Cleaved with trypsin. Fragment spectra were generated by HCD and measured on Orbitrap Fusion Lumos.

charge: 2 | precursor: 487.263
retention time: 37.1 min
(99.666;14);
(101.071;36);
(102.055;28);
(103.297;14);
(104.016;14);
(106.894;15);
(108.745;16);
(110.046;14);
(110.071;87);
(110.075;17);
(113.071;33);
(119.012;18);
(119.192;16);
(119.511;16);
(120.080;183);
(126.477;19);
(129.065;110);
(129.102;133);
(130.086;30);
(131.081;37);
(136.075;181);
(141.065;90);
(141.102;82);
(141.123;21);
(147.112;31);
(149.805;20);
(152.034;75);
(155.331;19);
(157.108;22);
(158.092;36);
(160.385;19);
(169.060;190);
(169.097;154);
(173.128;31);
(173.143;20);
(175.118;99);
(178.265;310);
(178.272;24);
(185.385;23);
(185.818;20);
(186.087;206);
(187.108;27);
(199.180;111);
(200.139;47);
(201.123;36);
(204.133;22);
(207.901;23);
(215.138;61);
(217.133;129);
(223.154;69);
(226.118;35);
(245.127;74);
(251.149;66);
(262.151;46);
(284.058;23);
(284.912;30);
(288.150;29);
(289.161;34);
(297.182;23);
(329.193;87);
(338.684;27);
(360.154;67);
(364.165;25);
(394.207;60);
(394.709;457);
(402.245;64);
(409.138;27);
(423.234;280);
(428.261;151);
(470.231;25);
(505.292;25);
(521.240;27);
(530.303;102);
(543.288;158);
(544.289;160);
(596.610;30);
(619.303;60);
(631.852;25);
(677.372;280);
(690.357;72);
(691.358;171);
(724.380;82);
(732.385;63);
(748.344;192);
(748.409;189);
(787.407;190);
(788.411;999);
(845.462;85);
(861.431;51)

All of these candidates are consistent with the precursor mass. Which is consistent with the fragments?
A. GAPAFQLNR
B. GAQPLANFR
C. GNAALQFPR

Candidate A.

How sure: 99%
Peak identities: 101.071 a2, 120.080 imm. F, 129.065 b2, 157.108 y1-18, 158.092 y1-17, 175.118 y1, 226.118 b3, 289.161 y2, 402.245 y3, 423.234 y7^2, 530.303 y4, 677.372 y5, 748.409 y6, 845.462 y7
Likely interfering peptide: GQPFDVGPR (2+), giving 186.087 b2, 329.193 y3, 428.261 y4, 543.288 y5, 690.357 y6, 787.407 y7